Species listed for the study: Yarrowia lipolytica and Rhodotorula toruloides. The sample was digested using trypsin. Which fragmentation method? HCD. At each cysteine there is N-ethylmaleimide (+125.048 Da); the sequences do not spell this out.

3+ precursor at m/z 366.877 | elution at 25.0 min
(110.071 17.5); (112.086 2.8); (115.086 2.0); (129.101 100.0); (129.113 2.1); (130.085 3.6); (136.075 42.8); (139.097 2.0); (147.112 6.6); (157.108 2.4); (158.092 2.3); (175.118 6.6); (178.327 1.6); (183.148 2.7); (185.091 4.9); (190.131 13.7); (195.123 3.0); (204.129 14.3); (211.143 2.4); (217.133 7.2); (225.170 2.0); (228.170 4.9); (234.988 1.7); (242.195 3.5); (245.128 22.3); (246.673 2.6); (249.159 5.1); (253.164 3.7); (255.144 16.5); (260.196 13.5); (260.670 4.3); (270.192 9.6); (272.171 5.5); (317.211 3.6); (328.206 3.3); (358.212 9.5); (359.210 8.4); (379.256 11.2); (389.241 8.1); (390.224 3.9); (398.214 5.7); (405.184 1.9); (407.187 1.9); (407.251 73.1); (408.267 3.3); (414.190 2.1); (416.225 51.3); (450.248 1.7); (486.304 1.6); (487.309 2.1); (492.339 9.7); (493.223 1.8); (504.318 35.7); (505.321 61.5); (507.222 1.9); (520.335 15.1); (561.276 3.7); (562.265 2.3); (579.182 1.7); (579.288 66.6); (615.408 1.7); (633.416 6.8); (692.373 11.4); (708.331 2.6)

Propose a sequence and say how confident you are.
RLHLYGSPR
Estimated confidence: 0.99

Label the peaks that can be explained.
y1 at 175.118 | y2 at 272.171 | y4 at 416.225 | y5 at 579.288 | y6 at 692.373 | b2 at 270.192 | b3 at 407.251 | b3²⁺ at 204.129 | b4 at 520.335 | b4²⁺ at 260.670 | y1-H2O at 157.108 | y1-NH3 at 158.092 | y2-NH3 at 255.144 | y4-H2O at 398.214 | y5-H2O at 561.276 | y5-NH3 at 562.265 | b2-NH3 at 253.164 | b3-H2O at 389.241 | b3-NH3 at 390.224 | b3-H2O²⁺ at 195.123 | a1 at 129.113 | a2 at 242.195 | a3 at 379.256 | a4 at 492.339 | int(SP) at 185.091 | Imm-H at 110.071 | Imm-R-NH3 at 112.086 | Imm-Y at 136.075

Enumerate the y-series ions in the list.
y1, y2, y4, y5 and y6.

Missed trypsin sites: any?
Yes, 1; the enzyme did not cut after R1.